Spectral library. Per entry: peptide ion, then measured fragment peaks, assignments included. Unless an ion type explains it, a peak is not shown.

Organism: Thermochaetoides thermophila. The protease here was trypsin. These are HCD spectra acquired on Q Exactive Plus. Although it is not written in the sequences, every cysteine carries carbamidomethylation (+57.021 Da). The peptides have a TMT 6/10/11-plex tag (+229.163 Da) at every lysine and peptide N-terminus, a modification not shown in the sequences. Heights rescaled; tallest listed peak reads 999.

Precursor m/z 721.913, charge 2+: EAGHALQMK
230.170:999 = whole tag, 359.212:241 = b1, 376.275:550 = y1, 487.270:407 = b3, 507.315:192 = y2, 596.333:136 = a4, 624.331:278 = b4, 635.377:279 = y3, 695.366:258 = b5, 712.908:222 = parent-H2O 2+
748.457:336 = y4, 808.450:238 = b6, 819.493:308 = y5, 936.511:269 = b7, 1013.576:137 = y7, 1067.549:134 = b8, 1084.616:179 = y8
Match confidence: very high, 99%